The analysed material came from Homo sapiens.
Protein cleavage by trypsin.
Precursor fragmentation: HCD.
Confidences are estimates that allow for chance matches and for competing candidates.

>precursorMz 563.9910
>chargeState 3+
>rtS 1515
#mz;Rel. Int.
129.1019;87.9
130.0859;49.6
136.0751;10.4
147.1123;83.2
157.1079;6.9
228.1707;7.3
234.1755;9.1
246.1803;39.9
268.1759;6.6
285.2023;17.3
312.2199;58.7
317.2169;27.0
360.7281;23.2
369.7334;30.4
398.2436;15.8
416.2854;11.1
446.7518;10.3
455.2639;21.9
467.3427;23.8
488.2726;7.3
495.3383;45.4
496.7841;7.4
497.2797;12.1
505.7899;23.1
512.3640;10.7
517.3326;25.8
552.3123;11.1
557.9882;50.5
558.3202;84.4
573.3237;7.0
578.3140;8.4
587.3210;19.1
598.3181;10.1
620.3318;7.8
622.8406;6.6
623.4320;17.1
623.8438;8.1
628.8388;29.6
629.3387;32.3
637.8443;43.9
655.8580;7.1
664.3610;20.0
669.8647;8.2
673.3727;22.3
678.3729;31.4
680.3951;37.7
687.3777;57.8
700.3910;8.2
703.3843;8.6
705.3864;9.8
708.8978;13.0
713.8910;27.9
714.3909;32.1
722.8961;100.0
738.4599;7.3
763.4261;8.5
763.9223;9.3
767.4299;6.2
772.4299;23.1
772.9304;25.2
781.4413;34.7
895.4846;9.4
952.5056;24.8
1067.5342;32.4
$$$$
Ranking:
1) RKPLKDGNTYTVAVK, very strong, 99%
Modified residues: none
Mass error: -3.7 ppm
Share of listed intensity explained: 90%
Bond coverage: 13 of 14
From protein: Acetyl-coenzyme A thioesterase (ACOT12, Q8WYK0)
Explained peaks:
- y1-18, 129.1019
- y1-17, 130.0859
- imm Y, 136.0751
- y1, 147.1123
- y2-18, 228.1707
- y2, 246.1803
- b2-17, 268.1759
- b2, 285.2023
- b5^2+, 312.2199
- y3, 317.2169
- b6-18^2+, 360.7281
- b6^2+, 369.7334
- b7^2+, 398.2436
- y4, 416.2854
- b8-17^2+, 446.7518
- b8^2+, 455.2639
- a4, 467.3427
- b4, 495.3383
- b9-18^2+, 496.7841
- b9-17^2+, 497.2797
- b9^2+, 505.7899
- y5, 517.3326
- precursor-18^3+, 557.9882
- precursor-17^3+, 558.3202
- b10-18^2+, 578.3140
- b10^2+, 587.3210
- y11^2+, 598.3181
- b5, 623.4320
- b11-18^2+, 628.8388
- b11-18^2+ iso1, 629.3387
- b11^2+, 637.8443
- b12-18^2+, 678.3729
- y6, 680.3951
- b12^2+, 687.3777
- y13^2+, 703.3843
- b13-18^2+, 713.8910
- b13-18^2+ iso1, 714.3909
- b13^2+, 722.8961
- b6, 738.4599
- y7-18, 763.4261
- b14-17^2+, 763.9223
- y14^2+, 767.4299
- b14^2+, 772.4299
- b14^2+ iso1, 772.9304
- y7, 781.4413
- y8, 895.4846
- y9, 952.5056
- y10, 1067.5342